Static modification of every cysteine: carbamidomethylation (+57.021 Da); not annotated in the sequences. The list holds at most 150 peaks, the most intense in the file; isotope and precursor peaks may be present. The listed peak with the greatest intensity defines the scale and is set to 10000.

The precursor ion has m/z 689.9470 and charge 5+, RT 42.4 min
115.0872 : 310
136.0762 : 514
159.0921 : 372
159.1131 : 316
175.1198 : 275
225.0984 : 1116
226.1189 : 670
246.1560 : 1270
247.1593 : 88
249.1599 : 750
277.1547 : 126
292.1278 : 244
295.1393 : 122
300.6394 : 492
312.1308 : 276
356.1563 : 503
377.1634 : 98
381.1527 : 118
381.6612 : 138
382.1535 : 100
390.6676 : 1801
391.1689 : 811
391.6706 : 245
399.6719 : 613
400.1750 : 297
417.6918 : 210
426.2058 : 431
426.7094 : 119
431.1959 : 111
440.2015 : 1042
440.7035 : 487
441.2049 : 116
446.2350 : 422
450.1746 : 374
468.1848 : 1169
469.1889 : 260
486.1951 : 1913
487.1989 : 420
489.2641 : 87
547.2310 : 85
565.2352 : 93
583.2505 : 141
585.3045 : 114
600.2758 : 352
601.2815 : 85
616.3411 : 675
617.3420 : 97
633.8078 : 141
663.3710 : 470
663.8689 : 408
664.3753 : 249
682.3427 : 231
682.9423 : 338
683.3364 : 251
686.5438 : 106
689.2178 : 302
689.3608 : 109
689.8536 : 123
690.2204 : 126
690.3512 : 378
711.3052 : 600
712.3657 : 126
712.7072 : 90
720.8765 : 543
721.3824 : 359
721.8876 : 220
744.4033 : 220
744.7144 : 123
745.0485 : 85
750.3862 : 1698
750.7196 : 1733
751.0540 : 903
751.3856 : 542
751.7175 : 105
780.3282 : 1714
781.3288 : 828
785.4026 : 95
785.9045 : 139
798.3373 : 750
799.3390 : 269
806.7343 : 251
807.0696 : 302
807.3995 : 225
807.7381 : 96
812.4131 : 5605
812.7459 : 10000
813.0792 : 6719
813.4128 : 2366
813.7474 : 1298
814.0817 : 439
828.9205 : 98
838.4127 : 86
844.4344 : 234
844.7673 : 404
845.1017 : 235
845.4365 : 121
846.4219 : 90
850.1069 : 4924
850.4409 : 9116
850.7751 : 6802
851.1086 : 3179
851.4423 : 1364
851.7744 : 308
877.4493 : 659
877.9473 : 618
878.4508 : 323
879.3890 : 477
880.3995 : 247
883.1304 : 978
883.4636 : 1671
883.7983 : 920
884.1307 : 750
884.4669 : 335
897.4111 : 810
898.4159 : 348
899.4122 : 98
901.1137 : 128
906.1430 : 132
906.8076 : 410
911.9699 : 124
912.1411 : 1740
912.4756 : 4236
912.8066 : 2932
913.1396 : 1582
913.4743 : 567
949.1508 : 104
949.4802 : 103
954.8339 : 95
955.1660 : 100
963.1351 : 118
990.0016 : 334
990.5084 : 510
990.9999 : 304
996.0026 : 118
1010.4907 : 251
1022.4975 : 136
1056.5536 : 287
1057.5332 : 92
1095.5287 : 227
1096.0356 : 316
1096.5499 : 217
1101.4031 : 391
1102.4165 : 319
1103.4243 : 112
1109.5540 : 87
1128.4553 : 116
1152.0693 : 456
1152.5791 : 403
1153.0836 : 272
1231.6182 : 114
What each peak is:
- 175.1198: y1 +R
- 246.1560: y2 +A
- 446.2350: y4 +AE
- 616.3411: y6 +GL
- 744.4033: y7 +Q
- 1056.5536: y10 +PSQ
- 663.3710: y12 2+ +RL
- 720.8765: y13 2+ +D
- 785.4026: y14 2+ +E
- 828.9205: y15 2+ +S
- 877.4493: y16 2+ +P
- 585.3045: y16 3+
- 990.0016: y18 2+ +PQ
- 712.3657: y19 3+ +R
- 750.3862: y20 3+ +N
- 812.4131: y21 3+ +W
- 850.1069: y22 3+ +L
- 883.1304: y23 3+ +V
- 912.1411: y24 3+ +S
- 954.8339: y25 3+ +Q
- 225.0984: b2 +SH
- 312.1308: b3 +S
- 486.1951: b5 +SS
- 583.2505: b6 +P
- 292.1278: b6 2+
- 711.3052: b7 +Q
- 356.1563: b7 2+
- 798.3373: b8 +S
- 399.6719: b8 2+
- 897.4111: b9 +V
- 1010.4907: b10 +L
- 846.4219: b15 2+
- 901.1137: b24 3+
- 381.1527: b4-H2O
- 468.1848: b5-H2O
- 565.2352: b6-H2O
- 780.3282: b8-H2O
- 390.6676: b8-H2O 2+
- 879.3890: b9-H2O
- 440.2015: b9-H2O 2+
- 226.1189: internal PQ
- 159.0921: imm(W)
- 247.1593: y2 13C
- 391.1689: b8-H2O 2+ 13C
- 391.6706: b8-H2O 2+ 13C2
- 400.1750: b8 2+ 13C
- 440.7035: b9-H2O 2+ 13C
- 441.2049: b9-H2O 2+ 13C2
- 469.1889: b5-H2O 13C
- 487.1989: b5 13C
- 617.3420: y6 13C
- 663.8689: y12 2+ 13C
- 664.3753: y12 2+ 13C2
- 721.3824: y13 2+ 13C
- 721.8876: y13 2+ 13C2
- 750.7196: y20 3+ 13C
- 751.0540: y20 3+ 13C2
- 751.3856: y20 3+ 13C3
- 781.3288: b8-H2O 13C
- 785.9045: y14 2+ 13C
- 799.3390: b8 13C
- 812.7459: y21 3+ 13C
- 813.0792: y21 3+ 13C2
- 813.4128: y21 3+ 13C3
- 850.4409: y22 3+ 13C
- 850.7751: y22 3+ 13C2
- 851.1086: y22 3+ 13C3
- 877.9473: y16 2+ 13C
- 878.4508: y16 2+ 13C2
- 880.3995: b9-H2O 13C
- 883.4636: y23 3+ 13C
- 883.7983: y23 3+ 13C2
- 884.1307: y23 3+ 13C3
- 898.4159: b9 13C
- 899.4122: b9 13C2
- 912.4756: y24 3+ 13C
- 912.8066: y24 3+ 13C2
- 913.1396: y24 3+ 13C3
- 955.1660: y25 3+ 13C
- 990.5084: y18 2+ 13C
Leading candidate: SHSSSPQSVLWNRPQPSEDRLPSQQGLAEAR via the M+1 peak
P(correct): 90%
Modifications: none | Formula: C145H230N48O50 | Explained intensity: 84% | Organism: Homo sapiens | Measured neutral mass: 3444.699 Da (M+1 peak)

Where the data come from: Source species: Homo sapiens. Enzyme used for proteolysis: trypsin. Fragmentation: HCD.